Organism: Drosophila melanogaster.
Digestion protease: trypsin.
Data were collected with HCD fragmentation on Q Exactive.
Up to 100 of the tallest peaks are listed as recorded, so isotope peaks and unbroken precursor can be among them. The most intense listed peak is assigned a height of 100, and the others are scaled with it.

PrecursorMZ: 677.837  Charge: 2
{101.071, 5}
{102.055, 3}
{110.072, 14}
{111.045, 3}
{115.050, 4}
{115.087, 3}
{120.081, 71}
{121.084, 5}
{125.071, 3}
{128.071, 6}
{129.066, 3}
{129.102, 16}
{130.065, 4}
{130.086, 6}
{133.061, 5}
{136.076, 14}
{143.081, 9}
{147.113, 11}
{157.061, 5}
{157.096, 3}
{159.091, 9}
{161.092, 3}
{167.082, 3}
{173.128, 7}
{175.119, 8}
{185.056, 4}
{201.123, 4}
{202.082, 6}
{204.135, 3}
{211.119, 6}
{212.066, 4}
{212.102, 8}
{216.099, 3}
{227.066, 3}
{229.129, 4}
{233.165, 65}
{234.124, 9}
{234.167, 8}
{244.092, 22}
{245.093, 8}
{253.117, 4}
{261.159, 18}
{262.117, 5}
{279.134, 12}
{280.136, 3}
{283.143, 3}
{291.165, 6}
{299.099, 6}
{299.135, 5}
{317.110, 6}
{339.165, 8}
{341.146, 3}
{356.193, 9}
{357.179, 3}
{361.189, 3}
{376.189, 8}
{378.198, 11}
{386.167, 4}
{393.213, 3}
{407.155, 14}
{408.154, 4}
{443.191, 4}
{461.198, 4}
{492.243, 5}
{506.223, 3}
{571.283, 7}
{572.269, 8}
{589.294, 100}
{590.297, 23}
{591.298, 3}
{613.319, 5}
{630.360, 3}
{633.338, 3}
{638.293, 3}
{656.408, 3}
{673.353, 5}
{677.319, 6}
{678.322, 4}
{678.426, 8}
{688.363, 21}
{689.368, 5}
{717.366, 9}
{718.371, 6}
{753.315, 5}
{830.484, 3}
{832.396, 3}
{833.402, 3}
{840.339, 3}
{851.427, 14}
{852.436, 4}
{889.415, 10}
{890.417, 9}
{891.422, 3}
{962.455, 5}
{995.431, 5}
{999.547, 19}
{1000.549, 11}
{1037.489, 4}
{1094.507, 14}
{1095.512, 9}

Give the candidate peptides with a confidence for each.
FIDQYVPNSSGK
Certainty: 99%

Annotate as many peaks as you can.
589.294 (y6), 120.081 (imm(F)), 233.165 (a2), 590.297 (y6 iso1), 244.092 (DQ internal), 688.363 (y7), 261.159 (b2), 129.102 (y1-H2O), 1094.507 (y10), 136.076 (imm(Y)), 407.155 (DQY internal), 851.427 (y8), 147.113 (y1), 378.198 (y4), 1095.512 (y10 iso1), 234.167 (a2 iso1), 572.269 (y6-NH3), 245.093 (DQ internal iso1), 376.189 (b3), 212.102 (PN internal), 571.283 (y6-H2O), 130.086 (y1-NH3), 202.082 (NS internal), 291.165 (y3), 101.071 (imm(Q)), 299.135 (PNS internal), 689.368 (y7 iso1), 121.084 (imm(F) iso1), 492.243 (y5), 962.455 (y9-NH3), 852.436 (y8 iso1), 386.167 (PNSS internal), 443.191 (PNSSG internal), 591.298 (y6 iso2), 506.223 (DQYV internal), 357.179 (IDQ internal), 216.099 (DQ-CO internal), 204.135 (y2)

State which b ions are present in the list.
b2 and b3.

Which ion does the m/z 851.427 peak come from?
m/z 851.427 represents y8, namely the last 8 residues (YVPNSSGK), charge 1+.